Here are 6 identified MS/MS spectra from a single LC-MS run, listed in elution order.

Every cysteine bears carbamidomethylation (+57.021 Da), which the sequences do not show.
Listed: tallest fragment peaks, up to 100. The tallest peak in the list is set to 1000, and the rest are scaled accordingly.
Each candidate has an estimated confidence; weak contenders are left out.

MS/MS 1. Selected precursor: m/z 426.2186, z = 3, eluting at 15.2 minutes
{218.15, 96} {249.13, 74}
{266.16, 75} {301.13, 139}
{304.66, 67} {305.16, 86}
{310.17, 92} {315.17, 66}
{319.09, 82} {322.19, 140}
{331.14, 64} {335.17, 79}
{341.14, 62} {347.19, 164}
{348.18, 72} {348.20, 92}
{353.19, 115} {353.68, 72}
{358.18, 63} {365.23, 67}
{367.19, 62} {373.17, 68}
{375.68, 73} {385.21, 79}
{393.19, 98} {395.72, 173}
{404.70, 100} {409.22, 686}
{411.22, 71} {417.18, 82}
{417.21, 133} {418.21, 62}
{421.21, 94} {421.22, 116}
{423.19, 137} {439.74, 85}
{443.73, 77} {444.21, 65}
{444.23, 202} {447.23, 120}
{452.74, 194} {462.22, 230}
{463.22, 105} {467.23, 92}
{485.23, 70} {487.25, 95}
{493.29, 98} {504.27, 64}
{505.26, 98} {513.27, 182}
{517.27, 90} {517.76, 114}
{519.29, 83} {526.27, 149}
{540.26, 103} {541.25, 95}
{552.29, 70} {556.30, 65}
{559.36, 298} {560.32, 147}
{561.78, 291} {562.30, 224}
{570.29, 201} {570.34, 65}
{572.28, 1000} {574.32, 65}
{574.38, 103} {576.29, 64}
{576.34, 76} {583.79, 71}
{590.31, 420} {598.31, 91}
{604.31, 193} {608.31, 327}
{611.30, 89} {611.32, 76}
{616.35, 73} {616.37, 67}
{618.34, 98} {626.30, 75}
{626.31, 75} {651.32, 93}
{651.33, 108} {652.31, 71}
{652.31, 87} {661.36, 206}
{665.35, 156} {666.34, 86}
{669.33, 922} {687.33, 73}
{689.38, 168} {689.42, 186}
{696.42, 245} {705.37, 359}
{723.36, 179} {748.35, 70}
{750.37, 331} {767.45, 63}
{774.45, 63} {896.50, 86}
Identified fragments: 572.28 y4+, 669.33 y5+, 409.22 y3+, 590.31 b5-H2O+, 705.37 b6+, 608.31 b5+, 322.19 y2+, 353.19 b6++, 651.33 y5-H2O+, 493.29 b4+, 348.20 b3-NH3+, 305.16 y2-NH3+, 335.17 y5++, 266.16 b2+, 249.13 b2-NH3+, 652.31 y5-NH3+, 304.66 b5++, 365.23 b3+, 341.14 internal-QDP
Likeliest peptide: KHVQDPYSFR
Estimated probability: 99%
Bonds covered: 7 of 9

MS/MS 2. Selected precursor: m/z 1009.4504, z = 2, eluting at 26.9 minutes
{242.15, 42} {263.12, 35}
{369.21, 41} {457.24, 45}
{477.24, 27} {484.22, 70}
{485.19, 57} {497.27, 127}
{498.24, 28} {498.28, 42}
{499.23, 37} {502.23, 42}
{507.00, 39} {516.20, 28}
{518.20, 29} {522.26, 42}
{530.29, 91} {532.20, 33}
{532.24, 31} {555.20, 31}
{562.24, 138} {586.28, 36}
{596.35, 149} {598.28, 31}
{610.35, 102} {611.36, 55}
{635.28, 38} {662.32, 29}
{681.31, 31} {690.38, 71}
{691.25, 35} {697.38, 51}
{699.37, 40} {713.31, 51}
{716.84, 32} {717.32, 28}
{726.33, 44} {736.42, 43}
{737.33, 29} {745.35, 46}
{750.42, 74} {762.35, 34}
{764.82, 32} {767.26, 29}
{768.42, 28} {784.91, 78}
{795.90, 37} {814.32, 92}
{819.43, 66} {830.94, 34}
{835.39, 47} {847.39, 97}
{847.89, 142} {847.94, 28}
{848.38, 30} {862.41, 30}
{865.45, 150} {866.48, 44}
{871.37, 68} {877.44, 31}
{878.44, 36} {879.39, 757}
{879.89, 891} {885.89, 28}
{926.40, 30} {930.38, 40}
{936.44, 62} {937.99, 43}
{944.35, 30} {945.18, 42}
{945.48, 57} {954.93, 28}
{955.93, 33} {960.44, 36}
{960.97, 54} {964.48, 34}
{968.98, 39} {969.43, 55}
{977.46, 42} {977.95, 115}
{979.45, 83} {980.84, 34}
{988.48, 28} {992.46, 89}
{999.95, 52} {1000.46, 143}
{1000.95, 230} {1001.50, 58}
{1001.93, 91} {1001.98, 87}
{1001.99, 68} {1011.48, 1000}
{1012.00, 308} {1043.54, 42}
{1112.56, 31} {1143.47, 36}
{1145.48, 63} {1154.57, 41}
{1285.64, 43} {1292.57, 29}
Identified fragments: 879.89 y15++ isotope, 879.39 y15++, 1000.95 precursor-NH3++, 1000.46 precursor-H2O++, 847.89 y15-CH4SO++ isotope, 562.24 b5+, 847.39 y15-CH4SO++, 977.46 precursor-CH4SO++, 1143.47 y9+, 762.35 b7+, 498.24 b5-CH4SO+
Likeliest peptide: M[Oxidation]LPGM[Oxidation]TVINTCDYNQTK
Estimated probability: 90%
Bonds covered: 4 of 16

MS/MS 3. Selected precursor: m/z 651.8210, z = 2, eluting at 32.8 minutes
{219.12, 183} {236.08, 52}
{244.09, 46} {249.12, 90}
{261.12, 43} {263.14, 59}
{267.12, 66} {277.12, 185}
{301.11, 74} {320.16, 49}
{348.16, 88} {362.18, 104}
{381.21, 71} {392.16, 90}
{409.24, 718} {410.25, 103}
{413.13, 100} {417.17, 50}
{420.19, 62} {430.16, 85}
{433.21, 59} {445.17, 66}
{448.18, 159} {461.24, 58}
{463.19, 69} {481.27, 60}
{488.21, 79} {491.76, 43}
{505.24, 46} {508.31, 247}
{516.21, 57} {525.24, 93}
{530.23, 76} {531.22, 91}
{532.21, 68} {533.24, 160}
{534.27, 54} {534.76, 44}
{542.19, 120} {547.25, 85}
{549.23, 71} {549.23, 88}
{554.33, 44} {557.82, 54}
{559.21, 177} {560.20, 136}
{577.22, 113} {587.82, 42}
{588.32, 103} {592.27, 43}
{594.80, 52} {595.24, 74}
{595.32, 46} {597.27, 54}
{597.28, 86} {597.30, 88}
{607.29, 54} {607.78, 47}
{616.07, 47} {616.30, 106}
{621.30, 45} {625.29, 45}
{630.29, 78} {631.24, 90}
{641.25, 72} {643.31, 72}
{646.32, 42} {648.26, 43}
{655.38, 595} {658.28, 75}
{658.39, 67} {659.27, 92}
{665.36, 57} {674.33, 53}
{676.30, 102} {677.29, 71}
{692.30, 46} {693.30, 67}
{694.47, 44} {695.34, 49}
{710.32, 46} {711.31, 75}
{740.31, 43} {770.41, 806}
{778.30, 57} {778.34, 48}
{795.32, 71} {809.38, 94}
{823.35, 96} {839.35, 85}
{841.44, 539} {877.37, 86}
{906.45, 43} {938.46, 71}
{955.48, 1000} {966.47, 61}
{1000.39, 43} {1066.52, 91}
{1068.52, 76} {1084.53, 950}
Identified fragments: 955.48 y8+, 1084.53 y9+, 770.41 y6+, 409.24 y3+, 655.38 y5+, 841.44 y7+, 508.31 y4+, 277.12 internal-FE, 219.12 b2+, 533.24 b5+, 448.18 internal-NADF, 616.30 y10++, 525.24 internal-DFVY, 1066.52 y9-H2O+, 249.12 internal-FE-CO, 631.24 b6-NH3+, 348.16 b3+, 877.37 b8-NH3+, 430.16 internal-ENAD, 301.11 internal-NAD, 643.31 precursor-NH3++, 795.32 b7+, 938.46 y8-NH3+, 445.17 b4-NH3+, 433.21 internal-ADFV, 516.21 b5-NH3+, 778.30 b7-NH3+, 607.29 y10-H2O++, 320.16 a3+, 607.78 y10-NH3++, 505.24 a5+, 244.09 internal-EN, 648.26 b6+
Likeliest peptide: AFENADFVYVK
Estimated probability: 99%
Bonds covered: 8 of 10 | Protein match: N-succinylornithine carbamoyltransferase (argF', A0ABY0LRH9)

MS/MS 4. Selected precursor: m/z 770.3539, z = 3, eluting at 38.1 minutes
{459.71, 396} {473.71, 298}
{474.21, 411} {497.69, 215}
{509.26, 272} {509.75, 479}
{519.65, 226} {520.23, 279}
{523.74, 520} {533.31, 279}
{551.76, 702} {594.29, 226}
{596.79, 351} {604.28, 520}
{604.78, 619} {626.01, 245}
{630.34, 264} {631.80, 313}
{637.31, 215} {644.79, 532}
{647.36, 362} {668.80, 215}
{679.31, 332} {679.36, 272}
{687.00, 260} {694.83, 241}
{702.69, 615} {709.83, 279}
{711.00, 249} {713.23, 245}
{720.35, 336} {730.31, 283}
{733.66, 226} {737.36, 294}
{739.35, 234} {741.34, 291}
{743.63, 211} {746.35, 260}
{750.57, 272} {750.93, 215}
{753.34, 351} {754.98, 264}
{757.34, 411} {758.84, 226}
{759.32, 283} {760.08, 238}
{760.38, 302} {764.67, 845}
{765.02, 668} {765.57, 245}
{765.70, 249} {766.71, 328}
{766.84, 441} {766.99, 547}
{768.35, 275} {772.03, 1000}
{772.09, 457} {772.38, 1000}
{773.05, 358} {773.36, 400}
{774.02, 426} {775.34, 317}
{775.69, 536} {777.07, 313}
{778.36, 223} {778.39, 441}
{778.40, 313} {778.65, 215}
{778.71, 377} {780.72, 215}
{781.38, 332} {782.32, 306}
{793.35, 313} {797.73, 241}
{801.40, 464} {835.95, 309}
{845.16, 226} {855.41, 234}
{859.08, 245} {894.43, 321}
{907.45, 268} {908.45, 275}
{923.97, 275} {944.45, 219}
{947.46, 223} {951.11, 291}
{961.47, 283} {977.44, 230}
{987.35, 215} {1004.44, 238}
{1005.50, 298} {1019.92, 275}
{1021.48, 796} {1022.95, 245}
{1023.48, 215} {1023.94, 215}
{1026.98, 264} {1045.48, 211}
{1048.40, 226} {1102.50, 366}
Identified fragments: 764.67 precursor-NH3+++, 1021.48 y8+, 551.76 b10++, 604.78 y9++ isotope, 644.79 b11++, 604.28 y9++, 757.34 b6-H2O+, 1102.50 b10+, 647.36 y5+, 775.34 b6+, 778.40 y6+, 760.38 y6-H2O+, 473.71 b8++, 533.31 y4+, 908.45 y7+ isotope, 907.45 y7+, 1004.44 y8-NH3+, 739.35 y12++, 1023.94 b17-NH3++, 1045.48 b9+
Likeliest peptide: YIDHM[Oxidation]VGNVGWNEMNTWVK
Estimated probability: 99%
Bonds covered: 10 of 18

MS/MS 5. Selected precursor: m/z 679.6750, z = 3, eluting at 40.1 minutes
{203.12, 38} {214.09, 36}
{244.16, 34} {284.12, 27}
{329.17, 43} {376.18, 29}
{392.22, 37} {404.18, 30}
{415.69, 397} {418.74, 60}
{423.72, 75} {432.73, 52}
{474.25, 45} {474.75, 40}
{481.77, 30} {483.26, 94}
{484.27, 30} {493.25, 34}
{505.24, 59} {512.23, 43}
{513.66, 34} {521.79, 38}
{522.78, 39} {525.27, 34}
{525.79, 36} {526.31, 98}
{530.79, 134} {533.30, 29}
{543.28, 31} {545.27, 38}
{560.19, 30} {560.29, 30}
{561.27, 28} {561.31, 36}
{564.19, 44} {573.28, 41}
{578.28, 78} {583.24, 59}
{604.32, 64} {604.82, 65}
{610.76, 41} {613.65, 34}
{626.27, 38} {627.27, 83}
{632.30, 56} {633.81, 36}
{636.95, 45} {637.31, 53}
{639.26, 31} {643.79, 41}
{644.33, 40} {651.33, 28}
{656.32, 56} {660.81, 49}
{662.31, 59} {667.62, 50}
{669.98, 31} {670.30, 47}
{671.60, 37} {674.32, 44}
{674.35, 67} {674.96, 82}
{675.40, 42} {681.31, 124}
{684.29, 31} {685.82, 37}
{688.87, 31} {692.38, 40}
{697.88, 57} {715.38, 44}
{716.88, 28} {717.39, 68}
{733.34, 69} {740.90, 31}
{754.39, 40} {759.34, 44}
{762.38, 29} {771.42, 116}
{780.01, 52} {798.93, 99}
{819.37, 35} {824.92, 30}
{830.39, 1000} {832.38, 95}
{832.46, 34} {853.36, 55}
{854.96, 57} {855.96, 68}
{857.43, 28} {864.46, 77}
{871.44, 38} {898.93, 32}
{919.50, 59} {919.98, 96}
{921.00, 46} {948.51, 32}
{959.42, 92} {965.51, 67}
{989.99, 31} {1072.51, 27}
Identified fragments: 830.39 y8+, 415.69 y8++, 530.79 b10-H2O++, 483.26 b9++, 959.42 y9+, 578.28 y11-H2O++, 864.46 b8+, 733.34 y7+, 717.39 b7+, 965.51 b9+, 604.82 b11++ isotope, 604.32 b11++, 662.31 y6+, 505.24 b5+, 432.73 b8++, 660.81 y12++, 474.25 b9-H2O++, 512.23 internal-PADEV, 474.75 b9-NH3++, 644.33 b12-NH3++, 1072.51 y10+
Likeliest peptide: GKFGDIVFTIEPADEVDGK
Estimated probability: 90%
Bonds covered: 8 of 18

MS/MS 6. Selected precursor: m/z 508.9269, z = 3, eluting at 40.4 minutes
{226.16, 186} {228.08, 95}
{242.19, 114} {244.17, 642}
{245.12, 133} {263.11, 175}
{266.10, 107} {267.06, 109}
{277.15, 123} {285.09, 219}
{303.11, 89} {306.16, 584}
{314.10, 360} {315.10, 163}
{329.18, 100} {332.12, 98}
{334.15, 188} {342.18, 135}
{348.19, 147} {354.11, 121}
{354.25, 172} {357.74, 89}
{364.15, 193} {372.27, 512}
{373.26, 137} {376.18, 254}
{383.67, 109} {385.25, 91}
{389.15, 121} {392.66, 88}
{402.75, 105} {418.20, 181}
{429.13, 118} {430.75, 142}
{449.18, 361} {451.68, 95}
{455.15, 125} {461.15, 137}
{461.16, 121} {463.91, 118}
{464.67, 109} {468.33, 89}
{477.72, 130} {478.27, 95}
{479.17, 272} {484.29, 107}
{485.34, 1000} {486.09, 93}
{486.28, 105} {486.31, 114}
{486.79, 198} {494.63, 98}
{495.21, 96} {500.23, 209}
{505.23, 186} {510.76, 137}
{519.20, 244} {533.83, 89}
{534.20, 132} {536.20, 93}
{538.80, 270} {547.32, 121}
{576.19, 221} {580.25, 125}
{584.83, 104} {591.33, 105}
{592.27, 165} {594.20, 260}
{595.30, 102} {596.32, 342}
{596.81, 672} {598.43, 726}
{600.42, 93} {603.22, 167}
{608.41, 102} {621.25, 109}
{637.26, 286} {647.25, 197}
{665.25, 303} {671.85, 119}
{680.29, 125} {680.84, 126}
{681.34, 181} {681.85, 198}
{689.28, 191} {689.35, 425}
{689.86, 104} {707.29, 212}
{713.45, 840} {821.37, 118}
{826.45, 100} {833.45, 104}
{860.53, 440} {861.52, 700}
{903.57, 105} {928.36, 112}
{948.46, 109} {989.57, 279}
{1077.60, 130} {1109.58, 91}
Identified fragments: 485.34 y4+, 713.45 y6+, 598.43 y5+, 244.17 y2+, 306.16 a2+, 860.53 y7+, 689.35 y11++, 449.18 b3+, 596.32 y10++, 665.25 b5+, 637.26 a5+, 989.57 y8+, 479.17 internal-DSEF, 538.80 y9++, 376.18 internal-FDI, 681.85 b11-H2O++ 2nd isotope, 647.25 b5-H2O+, 364.15 internal-SEF, 334.15 b2+, 505.23 internal-EFDI, 681.34 b11-H2O++ isotope, 354.25 y3-H2O+, 680.84 b11-H2O++, 389.15 internal-WDS, 486.28 y8-H2O++
Likeliest peptide: FWDSEFDILKPK
Estimated probability: 99%
Bonds covered: 9 of 11

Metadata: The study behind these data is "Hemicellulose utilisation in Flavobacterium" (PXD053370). The sample analysed here came from Flavobacterium sp. F52. Conditions of this sample: material: whole cells; medium: minimal A medium with glucose. Enzyme: trypsin. What were the spectra measured on? Orbitrap Fusion.